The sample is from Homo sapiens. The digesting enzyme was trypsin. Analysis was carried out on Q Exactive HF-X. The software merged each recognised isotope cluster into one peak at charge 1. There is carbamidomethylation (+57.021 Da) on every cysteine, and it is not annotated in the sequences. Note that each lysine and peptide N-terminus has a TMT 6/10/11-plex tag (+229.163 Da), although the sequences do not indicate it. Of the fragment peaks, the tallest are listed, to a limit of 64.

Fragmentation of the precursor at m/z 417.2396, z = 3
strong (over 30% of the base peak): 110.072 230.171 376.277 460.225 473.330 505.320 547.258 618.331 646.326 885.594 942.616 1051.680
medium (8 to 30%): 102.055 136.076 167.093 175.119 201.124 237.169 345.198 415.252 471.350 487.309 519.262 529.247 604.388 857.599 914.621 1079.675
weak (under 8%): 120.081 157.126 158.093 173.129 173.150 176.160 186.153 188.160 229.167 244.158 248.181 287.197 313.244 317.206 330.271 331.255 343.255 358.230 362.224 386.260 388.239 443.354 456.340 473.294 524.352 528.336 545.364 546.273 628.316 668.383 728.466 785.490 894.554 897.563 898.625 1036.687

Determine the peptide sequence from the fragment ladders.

Since the precursor at m/z 417.2396 has charge 3+, its neutral mass is 1248.697 Da.

y ladder, starting at 19.018 for water plus a proton, read from the C-terminus:
y1 376.277: +357.259 = K(+229.16)
y2 505.320: +129.043 = E
y3 604.388: +99.068 = V
From the final y ion to the full peptide (MH+): 645.32 = a gap, left open

b ladder (N-terminus first), start = proton (1.007):
b1 345.198: +344.191 = D with the terminal +229.16
b2 460.225: +115.027 = D
b3 547.258: +87.033 = S
b4 646.326: +99.068 = V
Beyond the last b ion, up to the whole peptide (MH+, less water): 585.37 = a gap, left open

The peptide assignment is DDSVVEK, for which the calculated mass is 1248.697 Da.

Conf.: very strong
Fragment matches: [(376.28, "y1"), (505.32, "y2"), (604.39, "y3"), (345.20, "b1"), (460.23, "b2"), (547.26, "b3"), (646.33, "b4"), (487.31, "y2-H2O"), (244.16, "y2-H2O^2"), (529.25, "b3-H2O"), (628.32, "b4-H2O"), (317.21, "a1"), (519.26, "a3"), (618.33, "a4"), (102.06, "imm(E)"), (230.17, "tag ion")]